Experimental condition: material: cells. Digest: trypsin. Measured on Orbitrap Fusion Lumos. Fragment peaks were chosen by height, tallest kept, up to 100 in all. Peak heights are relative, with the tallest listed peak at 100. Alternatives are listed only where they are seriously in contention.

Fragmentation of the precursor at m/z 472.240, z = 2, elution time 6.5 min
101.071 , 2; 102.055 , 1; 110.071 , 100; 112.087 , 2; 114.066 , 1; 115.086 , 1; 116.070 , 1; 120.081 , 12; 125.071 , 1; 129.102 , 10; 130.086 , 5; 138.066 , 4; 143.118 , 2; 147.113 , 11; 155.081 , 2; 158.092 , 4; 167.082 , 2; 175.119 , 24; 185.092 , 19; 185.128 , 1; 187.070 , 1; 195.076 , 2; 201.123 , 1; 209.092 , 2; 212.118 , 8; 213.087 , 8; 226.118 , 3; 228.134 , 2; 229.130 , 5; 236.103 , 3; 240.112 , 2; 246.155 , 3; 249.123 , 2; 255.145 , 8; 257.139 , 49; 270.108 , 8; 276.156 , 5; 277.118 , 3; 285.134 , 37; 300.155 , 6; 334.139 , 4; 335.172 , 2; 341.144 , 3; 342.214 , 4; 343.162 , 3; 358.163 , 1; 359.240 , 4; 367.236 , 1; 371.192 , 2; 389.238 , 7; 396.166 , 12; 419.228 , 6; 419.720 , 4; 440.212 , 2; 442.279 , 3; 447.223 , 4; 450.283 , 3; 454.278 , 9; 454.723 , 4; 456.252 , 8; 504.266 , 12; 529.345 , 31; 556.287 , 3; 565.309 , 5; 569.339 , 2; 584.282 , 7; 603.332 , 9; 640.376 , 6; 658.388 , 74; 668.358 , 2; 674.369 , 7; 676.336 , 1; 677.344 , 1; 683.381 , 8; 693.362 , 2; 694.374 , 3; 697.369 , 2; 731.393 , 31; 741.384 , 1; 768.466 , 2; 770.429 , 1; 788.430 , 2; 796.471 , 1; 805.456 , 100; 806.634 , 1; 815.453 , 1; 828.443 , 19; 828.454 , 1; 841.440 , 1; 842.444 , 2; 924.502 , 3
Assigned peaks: 147.113: y1 +K; 276.156: y2 +E; 389.238: y3 +L; 504.266: y4 +D; 603.332: y5 +V; 674.369: y6 +A; 731.393: y7 +G; 828.443: y8 +P; 213.087: b2 +DP; 270.108: b3 +G; 341.144: b4 +A; 440.212: b5 +V; 129.102: y1-H2O; 130.086: y1-NH3; 195.076: b2-H2O; 185.092: a2; 102.055: immonium E
Peptide matches: {"DPGAVDLEK": "99%"}
Modifications: none | Theoretical neutral mass: 942.4658 Da | Backbone bonds with an ion: 8 of 8 | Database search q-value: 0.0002 | Measured neutral mass: 942.465 Da | Residues whose order the peaks leave open: none